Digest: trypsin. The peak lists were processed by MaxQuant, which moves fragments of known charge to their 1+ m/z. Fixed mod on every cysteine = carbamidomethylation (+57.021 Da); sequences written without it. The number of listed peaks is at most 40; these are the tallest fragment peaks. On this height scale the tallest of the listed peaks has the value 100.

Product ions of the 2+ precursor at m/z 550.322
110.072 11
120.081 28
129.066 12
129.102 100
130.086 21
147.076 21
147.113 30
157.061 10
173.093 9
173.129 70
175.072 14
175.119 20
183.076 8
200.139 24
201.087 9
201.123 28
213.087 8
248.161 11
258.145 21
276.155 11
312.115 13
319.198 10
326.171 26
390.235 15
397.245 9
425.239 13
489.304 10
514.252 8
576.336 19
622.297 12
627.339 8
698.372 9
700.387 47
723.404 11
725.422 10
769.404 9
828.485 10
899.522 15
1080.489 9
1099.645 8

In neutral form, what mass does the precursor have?
(m/z − 1.00728) × 2 = 1098.629 Da.

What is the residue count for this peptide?
Residue count: 10.

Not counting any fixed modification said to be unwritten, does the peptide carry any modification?
No.

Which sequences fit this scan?
SLAKPDLVEK, 99%

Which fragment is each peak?
y1 (147.11), y2 (276.16), y6 (700.39), y7 (828.49), y8 (899.52), b2 (201.12), b7 (725.42), y1-H2O (129.10), y1-NH3 (130.09), y2-H2O (258.15), a2 (173.13), internal PDL (326.17), internal PDLV (425.24)

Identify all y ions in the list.
y1, y2, y6, y7 and y8.

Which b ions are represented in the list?
b2 and b7.